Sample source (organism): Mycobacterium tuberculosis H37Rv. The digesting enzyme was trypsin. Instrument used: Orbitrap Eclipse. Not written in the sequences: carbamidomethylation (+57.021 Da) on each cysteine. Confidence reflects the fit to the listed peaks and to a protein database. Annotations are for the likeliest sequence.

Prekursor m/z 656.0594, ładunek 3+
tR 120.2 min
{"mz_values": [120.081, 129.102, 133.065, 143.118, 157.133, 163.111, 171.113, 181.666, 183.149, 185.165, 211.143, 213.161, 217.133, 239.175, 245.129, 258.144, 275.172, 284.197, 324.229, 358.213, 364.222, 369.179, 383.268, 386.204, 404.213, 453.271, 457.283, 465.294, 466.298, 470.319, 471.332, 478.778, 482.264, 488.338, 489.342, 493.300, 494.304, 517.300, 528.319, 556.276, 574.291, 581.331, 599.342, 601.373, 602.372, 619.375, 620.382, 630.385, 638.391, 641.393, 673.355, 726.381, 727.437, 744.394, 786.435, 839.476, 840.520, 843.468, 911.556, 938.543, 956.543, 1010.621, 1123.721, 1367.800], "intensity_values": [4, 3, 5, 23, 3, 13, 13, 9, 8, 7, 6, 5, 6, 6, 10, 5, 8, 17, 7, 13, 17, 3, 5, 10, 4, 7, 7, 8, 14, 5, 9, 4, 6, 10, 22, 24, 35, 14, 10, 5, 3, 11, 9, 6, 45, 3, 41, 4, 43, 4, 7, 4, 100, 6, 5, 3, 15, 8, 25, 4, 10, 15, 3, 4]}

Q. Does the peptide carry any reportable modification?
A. No modifications to list.

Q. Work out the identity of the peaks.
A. 275.172 (y2 +QK) | 404.213 (y3 +E) | 517.300 (y4 +L) | 630.385 (y5 +I) | 727.437 (y6 +P) | 364.222 (y6^2) | 840.520 (y7 +I) | 911.556 (y8 +A) | 1010.621 (y9 +V) | 1123.721 (y10 +L) | 171.113 (b2 +AV) | 284.197 (b3 +I) | 383.268 (b4 +V) | 599.342 (b6 +SE) | 843.468 (b8 +PF) | 956.543 (b9 +L) | 129.102 (y1-H2O) | 258.144 (y2-NH3) | 386.204 (y3-H2O) | 581.331 (b6-H2O) | 938.543 (b9-H2O) | 143.118 (a2) | 183.149 (internal IP-CO) | 185.165 (internal VI-CO) | 211.143 (internal IP) | 213.161 (internal VI) | 217.133 (internal PF-CO) | 245.129 (internal PF) | 324.229 (internal IPI) | 358.213 (internal PFL) | 453.271 (internal PILE) | 457.283 (internal PFLV) | 528.319 (internal PFLVA) | 120.081 (imm. F)

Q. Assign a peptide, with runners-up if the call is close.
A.
- AVIVSEPFLVAIPILEQK (99%)

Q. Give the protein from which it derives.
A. Putative ligase Rv1013 (pks16, O05598), residues 111 to 128.